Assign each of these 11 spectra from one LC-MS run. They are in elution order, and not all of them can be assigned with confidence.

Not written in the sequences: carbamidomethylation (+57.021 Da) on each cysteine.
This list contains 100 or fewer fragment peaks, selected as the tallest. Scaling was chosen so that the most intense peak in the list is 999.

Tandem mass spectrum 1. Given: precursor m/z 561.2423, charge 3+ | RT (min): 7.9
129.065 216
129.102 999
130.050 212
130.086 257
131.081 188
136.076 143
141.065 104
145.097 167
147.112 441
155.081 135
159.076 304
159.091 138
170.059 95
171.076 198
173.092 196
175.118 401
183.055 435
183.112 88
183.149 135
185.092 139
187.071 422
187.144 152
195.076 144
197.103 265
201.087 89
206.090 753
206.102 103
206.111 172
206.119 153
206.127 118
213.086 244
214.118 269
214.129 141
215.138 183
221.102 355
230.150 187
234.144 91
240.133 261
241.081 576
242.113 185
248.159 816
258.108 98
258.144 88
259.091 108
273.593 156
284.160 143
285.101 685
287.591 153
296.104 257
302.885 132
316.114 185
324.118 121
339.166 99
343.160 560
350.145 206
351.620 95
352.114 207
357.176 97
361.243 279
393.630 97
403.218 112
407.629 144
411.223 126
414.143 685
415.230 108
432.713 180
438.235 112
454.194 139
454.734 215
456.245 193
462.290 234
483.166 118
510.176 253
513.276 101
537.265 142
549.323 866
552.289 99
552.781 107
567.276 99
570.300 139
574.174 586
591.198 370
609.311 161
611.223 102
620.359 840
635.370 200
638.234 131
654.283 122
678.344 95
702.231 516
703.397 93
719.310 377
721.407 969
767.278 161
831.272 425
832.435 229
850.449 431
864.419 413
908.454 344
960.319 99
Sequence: M[+15.9949]HECQEETASTLTK isolated at M+1 (confidence 0.98)
Modifications: oxidation on M1 | Stretches of unproven order: M1-H2
Identified fragments:
129.102: y1-H2O
130.086: y1-NH3
147.112: y1
221.102: b2-CH4SO
230.150: y2-H2O
248.159: y2
285.101: b2
287.591: b4++
350.145: b3-CH4SO
351.620: b5++
361.243: y3
403.218: internal STLT
407.629: b6-NH3++
414.143: b3
462.290: y4
510.176: b4-CH4SO
549.323: y5
574.174: b4
620.359: y6
638.234: b5-CH4SO
702.231: b5
703.397: y7-H2O
721.407: y7
767.278: b6-CH4SO
831.272: b6
832.435: y8-H2O
850.449: y8
960.319: b7

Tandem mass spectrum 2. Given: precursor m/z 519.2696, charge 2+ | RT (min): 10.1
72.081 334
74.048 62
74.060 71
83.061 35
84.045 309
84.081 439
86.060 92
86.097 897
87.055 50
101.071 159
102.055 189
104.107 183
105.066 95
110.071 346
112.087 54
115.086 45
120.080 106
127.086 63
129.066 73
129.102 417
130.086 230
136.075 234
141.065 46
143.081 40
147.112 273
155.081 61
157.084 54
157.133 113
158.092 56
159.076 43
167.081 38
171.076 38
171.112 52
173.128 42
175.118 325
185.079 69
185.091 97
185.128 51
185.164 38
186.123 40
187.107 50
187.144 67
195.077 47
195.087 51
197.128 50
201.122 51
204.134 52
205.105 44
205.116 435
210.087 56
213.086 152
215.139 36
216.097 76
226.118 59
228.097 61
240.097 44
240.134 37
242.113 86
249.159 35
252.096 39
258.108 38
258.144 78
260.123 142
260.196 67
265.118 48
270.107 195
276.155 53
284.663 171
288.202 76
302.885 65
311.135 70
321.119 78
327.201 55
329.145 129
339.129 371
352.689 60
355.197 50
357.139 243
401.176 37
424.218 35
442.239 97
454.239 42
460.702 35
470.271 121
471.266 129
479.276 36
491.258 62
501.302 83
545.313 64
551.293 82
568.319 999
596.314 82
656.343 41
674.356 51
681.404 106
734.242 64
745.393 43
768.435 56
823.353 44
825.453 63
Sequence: [+26.0157]-EGGSLPPQAR (confidence 0.85)
Modifications: an acetaldehyde adduct on the N-terminus | Error: -5.3 ppm | Stretches of unproven order: E1-G2, P7-A9
Identified fragments:
84.045: imm E-H2O
86.097: imm L/I
101.071: imm Q
102.055: imm E
112.087: imm R-NH3
158.092: y1-NH3
175.118: y1
185.091: a2
195.077: b2-H2O
213.086: b2
240.134: internal GSL-H2O
242.113: a3
252.096: b3-H2O
258.144: internal GSL
270.107: b3
284.663: y5++
329.145: a4
339.129: b4-H2O
355.197: internal GSLP
357.139: b4
454.239: y4-NH3
471.266: y4
551.293: y5-NH3
568.319: y5
681.404: y6
768.435: y7
825.453: y8

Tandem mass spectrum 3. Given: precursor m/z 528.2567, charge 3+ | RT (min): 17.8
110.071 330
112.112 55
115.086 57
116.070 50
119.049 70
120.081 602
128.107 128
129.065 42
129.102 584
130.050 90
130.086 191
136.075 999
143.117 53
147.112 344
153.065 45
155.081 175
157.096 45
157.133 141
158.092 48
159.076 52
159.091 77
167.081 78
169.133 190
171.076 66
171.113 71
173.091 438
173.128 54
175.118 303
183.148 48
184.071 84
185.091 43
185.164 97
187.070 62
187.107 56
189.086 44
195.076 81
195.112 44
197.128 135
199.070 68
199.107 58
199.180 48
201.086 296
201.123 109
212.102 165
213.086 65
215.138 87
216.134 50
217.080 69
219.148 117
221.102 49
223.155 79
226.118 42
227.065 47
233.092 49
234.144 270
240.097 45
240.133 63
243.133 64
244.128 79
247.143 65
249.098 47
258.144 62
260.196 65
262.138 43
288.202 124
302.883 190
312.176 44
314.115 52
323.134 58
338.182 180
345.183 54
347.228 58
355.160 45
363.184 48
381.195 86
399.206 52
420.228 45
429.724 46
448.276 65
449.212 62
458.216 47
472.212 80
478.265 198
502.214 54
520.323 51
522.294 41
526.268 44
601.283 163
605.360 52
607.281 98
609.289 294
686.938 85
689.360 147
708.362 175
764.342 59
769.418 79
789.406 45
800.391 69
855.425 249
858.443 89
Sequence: KDEEVYEPNPFSK isolated at M+1 (confidence 0.90)
Modifications: none | Stretches of unproven order: K1-D2, P8-N9, P10-F11
Identified fragments:
120.081: imm F
129.102: y1-H2O
130.086: y1-NH3
136.075: imm Y
147.112: y1
216.134: a2
226.118: b2-H2O
234.144: y2
244.128: b2
345.183: y6++
355.160: b3-H2O
478.265: y4
502.214: b4
601.283: b5
689.360: y6
764.342: b6
800.391: y7-H2O

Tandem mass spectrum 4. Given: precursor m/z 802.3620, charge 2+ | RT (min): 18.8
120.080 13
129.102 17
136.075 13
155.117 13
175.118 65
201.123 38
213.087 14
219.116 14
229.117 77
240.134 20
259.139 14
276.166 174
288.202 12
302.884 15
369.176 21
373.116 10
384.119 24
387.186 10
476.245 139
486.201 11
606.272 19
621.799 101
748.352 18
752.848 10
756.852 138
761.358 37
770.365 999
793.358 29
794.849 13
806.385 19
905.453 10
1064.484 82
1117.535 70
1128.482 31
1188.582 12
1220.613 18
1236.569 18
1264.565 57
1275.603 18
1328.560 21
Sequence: M[+15.9949]VDSLQTSLDAETR, carrying a sodium ion in place of a proton (+21.982 Da) at an undetermined site (confidence 0.35)
Identified fragments:
175.118: y1
219.116: a2
259.139: y2-NH3
276.166: y2
384.119: b3
387.186: internal SLDA
476.245: y4
770.365: prec-CH4SO++
793.358: prec-H2O++
1064.484: b10-CH4SO
1128.482: b10
1220.613: y11
1264.565: b12-CH4SO
1328.560: b12

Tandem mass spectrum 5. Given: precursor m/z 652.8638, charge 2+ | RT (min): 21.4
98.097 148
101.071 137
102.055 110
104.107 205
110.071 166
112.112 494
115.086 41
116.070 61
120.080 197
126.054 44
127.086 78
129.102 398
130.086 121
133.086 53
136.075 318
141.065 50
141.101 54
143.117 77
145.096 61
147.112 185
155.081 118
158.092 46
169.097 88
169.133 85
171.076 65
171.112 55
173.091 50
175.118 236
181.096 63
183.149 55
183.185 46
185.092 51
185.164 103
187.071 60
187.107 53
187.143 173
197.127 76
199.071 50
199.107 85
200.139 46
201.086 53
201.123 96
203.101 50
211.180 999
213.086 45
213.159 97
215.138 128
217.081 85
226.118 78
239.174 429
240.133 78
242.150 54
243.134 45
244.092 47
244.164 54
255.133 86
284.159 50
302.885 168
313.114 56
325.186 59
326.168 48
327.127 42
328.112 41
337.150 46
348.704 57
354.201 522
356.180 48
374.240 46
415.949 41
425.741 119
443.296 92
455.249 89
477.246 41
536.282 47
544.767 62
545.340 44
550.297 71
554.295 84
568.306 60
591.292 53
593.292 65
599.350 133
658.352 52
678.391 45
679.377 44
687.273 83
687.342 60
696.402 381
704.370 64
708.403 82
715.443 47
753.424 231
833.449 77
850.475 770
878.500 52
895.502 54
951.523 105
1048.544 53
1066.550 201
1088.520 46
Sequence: [+26.0157]-VLDTPGPPQNLK (confidence 0.85)
Modifications: an acetaldehyde adduct on the N-terminus | Error: -0.4 ppm | Stretches of unproven order: V1-L2, P8-Q9, N10-L11
Identified fragments:
98.097: a1
101.071: imm Q
127.086: internal PG-CO
129.102: y1-H2O
130.086: y1-NH3
147.112: y1
155.081: internal PG
171.112: internal TP-CO
181.096: internal TP-H2O
199.071: internal DT-H2O
199.107: internal TP
211.180: a2
217.081: internal DT
226.118: internal PQ
239.174: b2
348.704: y6++
354.201: b3
374.240: y3
425.741: y8++
455.249: b4
477.246: internal PGPPQ
550.297: internal PPQNL
599.350: y5
679.377: y6-NH3
696.402: y6
753.424: y7
833.449: y8-NH3
850.475: y8
951.523: y9
1048.544: y10-H2O
1066.550: y10

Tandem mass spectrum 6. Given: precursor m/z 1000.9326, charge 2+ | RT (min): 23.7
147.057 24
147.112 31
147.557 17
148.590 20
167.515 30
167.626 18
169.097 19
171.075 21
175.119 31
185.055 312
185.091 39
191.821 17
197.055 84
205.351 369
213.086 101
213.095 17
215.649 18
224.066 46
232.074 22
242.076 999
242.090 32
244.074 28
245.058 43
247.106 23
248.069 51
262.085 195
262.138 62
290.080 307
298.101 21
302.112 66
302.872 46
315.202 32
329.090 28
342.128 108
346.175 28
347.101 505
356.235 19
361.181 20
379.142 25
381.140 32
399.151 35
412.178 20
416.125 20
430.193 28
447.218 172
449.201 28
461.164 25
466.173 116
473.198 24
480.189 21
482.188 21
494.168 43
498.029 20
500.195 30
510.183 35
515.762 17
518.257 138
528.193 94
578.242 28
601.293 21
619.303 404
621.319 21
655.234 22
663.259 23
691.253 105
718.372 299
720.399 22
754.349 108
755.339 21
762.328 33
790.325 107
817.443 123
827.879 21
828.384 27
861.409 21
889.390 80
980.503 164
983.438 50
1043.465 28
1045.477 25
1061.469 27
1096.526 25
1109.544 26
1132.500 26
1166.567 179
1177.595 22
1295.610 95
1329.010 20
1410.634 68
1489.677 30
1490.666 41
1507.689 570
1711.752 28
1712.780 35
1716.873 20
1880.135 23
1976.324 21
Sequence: unknown

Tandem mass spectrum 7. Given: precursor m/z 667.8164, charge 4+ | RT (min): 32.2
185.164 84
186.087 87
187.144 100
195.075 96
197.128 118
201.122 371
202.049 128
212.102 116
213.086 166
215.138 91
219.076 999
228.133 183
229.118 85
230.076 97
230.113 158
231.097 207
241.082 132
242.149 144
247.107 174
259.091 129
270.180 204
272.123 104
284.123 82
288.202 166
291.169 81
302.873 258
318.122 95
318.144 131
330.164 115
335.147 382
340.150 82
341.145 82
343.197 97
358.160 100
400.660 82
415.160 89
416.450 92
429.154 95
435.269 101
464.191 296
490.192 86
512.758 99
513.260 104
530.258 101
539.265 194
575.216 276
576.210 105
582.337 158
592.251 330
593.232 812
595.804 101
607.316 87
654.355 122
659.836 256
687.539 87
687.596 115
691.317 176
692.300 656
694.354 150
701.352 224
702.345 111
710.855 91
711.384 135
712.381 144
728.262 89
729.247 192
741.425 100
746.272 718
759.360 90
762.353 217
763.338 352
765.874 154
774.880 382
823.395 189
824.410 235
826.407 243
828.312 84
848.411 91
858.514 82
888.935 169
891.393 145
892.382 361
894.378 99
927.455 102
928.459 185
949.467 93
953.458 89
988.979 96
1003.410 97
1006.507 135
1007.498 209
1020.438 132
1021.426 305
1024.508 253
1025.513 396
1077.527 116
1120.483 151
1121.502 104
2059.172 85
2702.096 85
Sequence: KKM[+15.9949]ESDLTQLQTEVEEAVQ[+0.9840]ECR (confidence 0.99)
Modifications: oxidation on M3 and deamidation on Q19 | Error: -0.1 ppm | Stretches of unproven order: K1-L7, T12-E13, C21-R22
Identified fragments:
318.122: y2-NH3
330.164: internal DLT
335.147: y2
340.150: internal EVE-H2O
343.197: internal LTQ
358.160: internal EVE
464.191: y3
530.258: b9-H2O++
539.265: b9++
575.216: y4-H2O
576.210: y4-NH3
593.232: y4
595.804: b10++
659.836: b11++
692.300: y5
701.352: b12-H2O++
763.338: y6
765.874: b13-H2O++
774.880: b13++
824.410: b14++
848.411: b7
888.935: b15++
892.382: y7
949.467: b8
953.458: b16++
988.979: b17++
1003.410: y8-H2O
1021.426: y8
1077.527: b9
1120.483: y9

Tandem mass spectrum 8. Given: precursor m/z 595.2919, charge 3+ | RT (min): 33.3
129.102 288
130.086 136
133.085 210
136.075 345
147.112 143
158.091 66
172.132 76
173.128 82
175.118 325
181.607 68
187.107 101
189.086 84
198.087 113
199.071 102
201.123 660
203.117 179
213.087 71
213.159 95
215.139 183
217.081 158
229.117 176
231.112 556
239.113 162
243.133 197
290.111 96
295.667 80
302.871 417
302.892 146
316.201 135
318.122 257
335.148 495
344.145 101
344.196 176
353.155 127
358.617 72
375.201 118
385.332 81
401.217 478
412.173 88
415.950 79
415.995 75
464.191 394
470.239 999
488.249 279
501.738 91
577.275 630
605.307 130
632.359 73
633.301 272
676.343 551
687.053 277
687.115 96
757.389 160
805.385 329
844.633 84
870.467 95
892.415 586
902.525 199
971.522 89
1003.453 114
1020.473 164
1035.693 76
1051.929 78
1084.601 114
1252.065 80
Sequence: [+26.0157]-FGIGSYLQSEVIECR (confidence 0.90)
Modifications: an acetaldehyde adduct on the N-terminus | Error: -4.0 ppm | Stretches of unproven order: F1-G2, Y6-L7
Identified fragments:
136.075: imm Y
158.091: y1-NH3
175.118: y1
189.086: internal SE-CO
199.071: internal SE-H2O
201.123: internal EV-CO
203.117: a2
213.159: internal VI
215.139: internal IE-CO
217.081: internal SE
229.117: internal EV
231.112: b2
243.133: internal IE
316.201: a3
318.122: y2-NH3
335.148: y2
344.196: b3
401.217: b4
464.191: y3
470.239: b5-H2O
488.249: b5
501.738: y8-H2O++
577.275: y4
633.301: b6-H2O
676.343: y5
805.385: y6
892.415: y7
1003.453: y8-NH3
1020.473: y8

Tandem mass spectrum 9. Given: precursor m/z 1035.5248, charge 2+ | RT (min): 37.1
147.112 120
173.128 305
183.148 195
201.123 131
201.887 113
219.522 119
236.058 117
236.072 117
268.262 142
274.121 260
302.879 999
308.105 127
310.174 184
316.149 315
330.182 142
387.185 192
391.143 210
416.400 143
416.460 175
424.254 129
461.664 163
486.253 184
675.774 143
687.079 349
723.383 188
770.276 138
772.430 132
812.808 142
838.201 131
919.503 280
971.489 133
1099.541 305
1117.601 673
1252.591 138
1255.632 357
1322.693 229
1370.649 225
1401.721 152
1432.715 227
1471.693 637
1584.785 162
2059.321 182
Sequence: SLDAVITN[+0.9840]LTQGEEYLFR (confidence 0.90)
Modifications: deamidation on N8 | Error: +1.6 ppm | Stretches of unproven order: S1-L2, L9-R18
Identified fragments:
173.128: a2
201.123: b2
316.149: b3
387.185: b4
486.253: b5
1255.632: y10
1370.649: y11
1471.693: y12
1584.785: y13

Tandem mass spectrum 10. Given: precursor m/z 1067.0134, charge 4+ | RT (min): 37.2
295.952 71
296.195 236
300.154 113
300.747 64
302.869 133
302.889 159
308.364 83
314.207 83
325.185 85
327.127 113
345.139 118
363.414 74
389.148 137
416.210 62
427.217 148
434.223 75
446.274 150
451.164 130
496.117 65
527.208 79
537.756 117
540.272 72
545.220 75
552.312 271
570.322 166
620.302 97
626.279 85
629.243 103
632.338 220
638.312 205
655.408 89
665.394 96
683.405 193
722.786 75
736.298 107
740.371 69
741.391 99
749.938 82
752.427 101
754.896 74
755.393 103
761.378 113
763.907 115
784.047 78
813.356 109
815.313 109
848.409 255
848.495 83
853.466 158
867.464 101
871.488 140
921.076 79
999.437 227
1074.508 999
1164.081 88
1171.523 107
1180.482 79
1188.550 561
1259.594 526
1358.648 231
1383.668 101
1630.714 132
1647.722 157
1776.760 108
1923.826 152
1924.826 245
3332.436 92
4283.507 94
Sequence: LTVAGGAISTPLTDQTVAESQEAVFECEVANPESEGEWLK isolated at M+2 (confidence 0.90)
Modifications: only the fixed ones | Stretches of unproven order: L1-V3, A4-A7, S9-T10, P11-V24, C27-E28, P32-E33, G36-E37, W38-K40
Identified fragments:
296.195: b3-H2O
300.154: internal VAE
314.207: b3
327.127: internal TDQ-H2O
345.139: internal TDQ
389.148: internal CEV
427.217: internal PLTD
446.274: y3
537.756: y9++
552.312: b7-H2O
570.322: b7
629.243: internal PESEGE
632.338: y5
655.408: a8
665.394: b8-H2O
683.405: b8
752.427: b9-H2O
761.378: y6
848.409: y7
853.466: b10-H2O
871.488: b10
1074.508: y9
1171.523: y10-NH3
1188.550: y10
1259.594: y11
1358.648: y12
1630.714: y14-NH3
1647.722: y14
1776.760: y15
1923.826: y16
1924.826: y16 iso1

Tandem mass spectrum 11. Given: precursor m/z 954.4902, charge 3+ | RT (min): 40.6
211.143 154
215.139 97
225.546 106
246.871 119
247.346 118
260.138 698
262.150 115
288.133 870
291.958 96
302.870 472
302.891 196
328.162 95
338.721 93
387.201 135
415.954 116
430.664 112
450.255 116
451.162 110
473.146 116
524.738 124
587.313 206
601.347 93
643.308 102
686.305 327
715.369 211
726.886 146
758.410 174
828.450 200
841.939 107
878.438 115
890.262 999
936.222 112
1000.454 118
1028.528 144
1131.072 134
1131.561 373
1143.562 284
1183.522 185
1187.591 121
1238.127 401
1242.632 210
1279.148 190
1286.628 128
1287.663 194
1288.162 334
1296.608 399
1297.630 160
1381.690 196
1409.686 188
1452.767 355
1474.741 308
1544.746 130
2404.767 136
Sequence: TWVTLSDEQTILPLVDEALQHTTTK, carrying a sodium ion in place of a proton (+21.982 Da) at an undetermined site (confidence 0.90)
Identified fragments:
211.143: internal LP
215.139: internal TL
260.138: a2
288.133: b2
387.201: b3
450.255: y4
587.313: y5
715.369: y6
726.886: y13++
828.450: y7
1028.528: y9
1131.072: y20++
1143.562: y10
1183.522: b10
1238.127: y22++
1242.632: y11
1279.148: y23-NH3++
1287.663: y23++
1288.162: y23++ iso1
1296.608: b11
1381.690: a12
1409.686: b12
1452.767: y13

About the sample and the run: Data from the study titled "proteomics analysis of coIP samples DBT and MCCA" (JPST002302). The sample is from Mus musculus. Co-immunoprecipitation proteomics from mouse hearts to examine interaction partners of BCKDH complex component DBT and of MCCA in wild type versus mitolnc-deficient mice. Specific antibody pull-downs are compared with IgG control pull-downs, with three biological replicates per group, each analysed as several runs. Heart lysates in RIPA buffer immunoprecipitated with anti-DBT, anti-MCCA or IgG on protein G beads; tryptic peptides analysed label-free by nanoLC C18 on Q Exactive HF, positive ESI, data-dependent acquisition. Cleaved with trypsin. Fragmented by HCD.